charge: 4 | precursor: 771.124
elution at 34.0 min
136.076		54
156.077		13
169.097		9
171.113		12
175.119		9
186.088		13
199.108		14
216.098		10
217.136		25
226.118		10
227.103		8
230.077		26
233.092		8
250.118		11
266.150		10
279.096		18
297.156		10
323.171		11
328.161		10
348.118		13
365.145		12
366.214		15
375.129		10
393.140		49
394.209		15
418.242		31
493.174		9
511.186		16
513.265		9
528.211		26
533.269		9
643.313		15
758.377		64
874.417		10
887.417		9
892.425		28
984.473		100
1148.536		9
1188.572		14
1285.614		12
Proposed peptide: TPSQVSNDRPGSSLGQGQPPAGAPAASHTHTA
Chance of being right: 0.60
Alternative assignments: something else - 0.40
Observed mass: 3080.467 Da
Labelled peaks:
mz,ion
171.113,a2
199.108,b2
328.161,y3
513.265,b5
643.313,y14^2
874.417,y9-H2O
892.425,y9
1188.572,y13
1285.614,y14

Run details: Experimental condition: material: conidial surface peptides (trypsin shaving); medium: potato dextrose agar. Protein cleavage by trypsin. The data come from Q Exactive HF.